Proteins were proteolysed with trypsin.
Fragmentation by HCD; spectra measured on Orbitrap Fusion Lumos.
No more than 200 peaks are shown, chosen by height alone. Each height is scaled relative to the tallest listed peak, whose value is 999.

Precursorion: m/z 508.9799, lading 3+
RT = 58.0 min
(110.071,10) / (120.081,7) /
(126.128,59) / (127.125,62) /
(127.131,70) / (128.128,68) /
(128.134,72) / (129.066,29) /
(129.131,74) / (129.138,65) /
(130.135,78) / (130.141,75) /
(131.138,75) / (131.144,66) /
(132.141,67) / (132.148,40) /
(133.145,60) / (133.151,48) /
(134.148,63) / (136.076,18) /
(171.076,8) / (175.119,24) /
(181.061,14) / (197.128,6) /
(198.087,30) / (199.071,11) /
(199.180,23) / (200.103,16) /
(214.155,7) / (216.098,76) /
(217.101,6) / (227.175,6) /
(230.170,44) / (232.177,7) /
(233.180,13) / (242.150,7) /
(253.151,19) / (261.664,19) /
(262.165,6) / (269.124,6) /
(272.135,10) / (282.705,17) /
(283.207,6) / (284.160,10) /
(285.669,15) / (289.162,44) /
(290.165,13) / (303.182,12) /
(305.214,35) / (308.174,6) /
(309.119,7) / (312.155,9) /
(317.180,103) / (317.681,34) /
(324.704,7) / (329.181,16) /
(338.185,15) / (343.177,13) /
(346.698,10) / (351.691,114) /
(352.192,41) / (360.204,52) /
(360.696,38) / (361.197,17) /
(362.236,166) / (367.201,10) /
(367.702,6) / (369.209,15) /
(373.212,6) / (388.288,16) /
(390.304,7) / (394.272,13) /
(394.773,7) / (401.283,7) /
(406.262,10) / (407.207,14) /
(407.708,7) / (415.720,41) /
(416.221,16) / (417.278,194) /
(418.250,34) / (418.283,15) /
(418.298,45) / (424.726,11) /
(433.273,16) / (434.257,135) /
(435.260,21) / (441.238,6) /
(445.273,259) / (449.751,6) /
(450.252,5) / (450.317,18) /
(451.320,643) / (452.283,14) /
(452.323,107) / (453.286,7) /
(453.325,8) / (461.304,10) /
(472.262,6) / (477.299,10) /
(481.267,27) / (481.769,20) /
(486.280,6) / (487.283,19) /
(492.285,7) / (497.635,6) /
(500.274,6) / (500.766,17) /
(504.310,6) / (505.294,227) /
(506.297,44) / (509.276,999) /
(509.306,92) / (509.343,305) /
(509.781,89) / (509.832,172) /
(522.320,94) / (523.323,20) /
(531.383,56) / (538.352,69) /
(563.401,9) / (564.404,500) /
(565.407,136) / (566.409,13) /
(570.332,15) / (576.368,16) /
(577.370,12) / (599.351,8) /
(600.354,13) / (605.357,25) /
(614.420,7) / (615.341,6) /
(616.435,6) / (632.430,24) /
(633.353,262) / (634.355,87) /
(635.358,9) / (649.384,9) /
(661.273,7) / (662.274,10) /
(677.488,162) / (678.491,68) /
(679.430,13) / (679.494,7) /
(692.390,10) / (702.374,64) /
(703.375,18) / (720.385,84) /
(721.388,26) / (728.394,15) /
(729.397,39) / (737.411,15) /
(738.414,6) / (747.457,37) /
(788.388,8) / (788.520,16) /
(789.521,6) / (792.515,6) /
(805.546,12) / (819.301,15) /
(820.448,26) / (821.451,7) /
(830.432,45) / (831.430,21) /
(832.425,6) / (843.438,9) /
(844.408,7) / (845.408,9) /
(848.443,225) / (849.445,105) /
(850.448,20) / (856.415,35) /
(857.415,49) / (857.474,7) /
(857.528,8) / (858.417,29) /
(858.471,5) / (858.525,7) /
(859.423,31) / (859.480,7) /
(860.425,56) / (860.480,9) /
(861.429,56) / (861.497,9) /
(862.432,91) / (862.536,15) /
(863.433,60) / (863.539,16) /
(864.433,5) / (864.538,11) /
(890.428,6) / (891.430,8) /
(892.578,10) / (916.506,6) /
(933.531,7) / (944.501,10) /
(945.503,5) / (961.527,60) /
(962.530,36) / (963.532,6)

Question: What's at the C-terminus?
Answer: Residue: lysine (K).

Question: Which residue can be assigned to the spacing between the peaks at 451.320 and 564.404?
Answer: That is a gap of 113.084, so it matches leucine or isoleucine (L/I) (residue mass 113.084).

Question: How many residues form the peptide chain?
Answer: Residues: 8.

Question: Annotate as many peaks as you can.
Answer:
- 451.320: y1 +K[+304.2071]
- 564.404: y2 +I
- 282.705: y2^2
- 677.488: y3 +L
- 805.546: y4 +Q
- 892.578: y5 +S
- 434.257: b1 +[+304.2071]-E
- 505.294: b2 +A
- 633.353: b3 +Q
- 720.385: b4 +S
- 848.443: b5 +Q
- 961.527: b6 +L
- 788.520: y4-NH3
- 487.283: b2-H2O
- 615.341: b3-H2O
- 702.374: b4-H2O
- 830.432: b5-H2O
- 944.501: b6-NH3
- 406.262: a1
- 477.299: a2
- 605.357: a3
- 692.390: a4
- 820.448: a5
- 933.531: a6
- 198.087: int. QS-H2O
- 199.180: int. LI-CO
- 200.103: int. AQ
- 214.155: int. QL-CO
- 216.098: int. QS
- 227.175: int. LI
- 242.150: int. QL
- 329.181: int. SQL
- 305.214: tag ion
- 126.128: reporter
- 127.125: reporter
- 127.131: reporter
- 128.128: reporter
- 128.134: reporter
- 129.131: reporter
- 129.138: reporter
- 130.135: reporter
- 130.141: reporter
- 131.138: reporter
- 131.144: reporter
- 132.141: reporter
- 132.148: reporter
- 133.145: reporter
- 133.151: reporter
- 134.148: reporter
- 217.101: int. QS M+1
- 283.207: y2^2 M+1
- 435.260: b1 M+1
- 452.323: y1 M+1
- 453.325: y1 M+2
- 506.297: b2 M+1
- 565.407: y2 M+1
- 566.409: y2 M+2
- 634.355: b3 M+1
- 635.358: b3 M+2
- 678.491: y3 M+1
- 679.494: y3 M+2
- 703.375: b4-H2O M+1
- 721.388: b4 M+1
- 789.521: y4-NH3 M+1
- 821.451: a5 M+1
- 831.430: b5-H2O M+1
- 849.445: b5 M+1
- 850.448: b5 M+2
- 945.503: b6-NH3 M+1
- 962.530: b6 M+1
- 963.532: b6 M+2

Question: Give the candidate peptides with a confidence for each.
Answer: [+304.2071]-EAQSQLIK[+304.2071] [99%]

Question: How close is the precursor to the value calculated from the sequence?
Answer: That is an error of +0.7 ppm, since the calculated m/z is 508.9796.

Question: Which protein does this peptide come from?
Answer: DnaJ homolog subfamily C member 3 (DNAJC3, Q13217), residues 143 to 150.

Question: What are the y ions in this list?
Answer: y1, y2, y3, y4 and y5.